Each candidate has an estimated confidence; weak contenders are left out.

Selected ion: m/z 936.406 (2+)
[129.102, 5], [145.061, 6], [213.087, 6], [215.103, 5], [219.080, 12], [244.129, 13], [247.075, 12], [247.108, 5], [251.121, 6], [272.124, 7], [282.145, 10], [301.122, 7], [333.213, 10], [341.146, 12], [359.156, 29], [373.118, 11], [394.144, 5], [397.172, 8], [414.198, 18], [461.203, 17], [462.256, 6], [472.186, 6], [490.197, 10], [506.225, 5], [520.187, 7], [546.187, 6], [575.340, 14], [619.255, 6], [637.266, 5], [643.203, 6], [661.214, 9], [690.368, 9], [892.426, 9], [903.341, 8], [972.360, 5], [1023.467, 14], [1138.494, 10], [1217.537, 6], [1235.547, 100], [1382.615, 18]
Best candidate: SGVDMFPDMSDDLESVK
Conf.: 99%
Close rivals: none in contention
Formula: C78H122N18O31S2 | Explained intensity: 75% | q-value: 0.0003
Ions assigned:
  129.102 y1-H2O
  145.061 b2
  213.087 internal PD
  215.103 internal VD
  219.080 internal MS
  244.129 b3
  247.075 internal DM
  272.124 internal GVD
  333.213 y3
  341.146 b4-H2O
  359.156 b4
  394.144 internal DMF
  462.256 y4
  472.186 b5-H2O
  490.197 b5
  546.187 internal PDMSD
  575.340 y5
  619.255 b6-H2O
  637.266 b6
  661.214 internal PDMSDD
  690.368 y6
  892.426 y8
  1023.467 y9
  1138.494 y10
  1217.537 y11-H2O
  1235.547 y11
  1382.615 y12

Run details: Proteins were subjected to digestion with trypsin. Acquisition instrument: Q Exactive.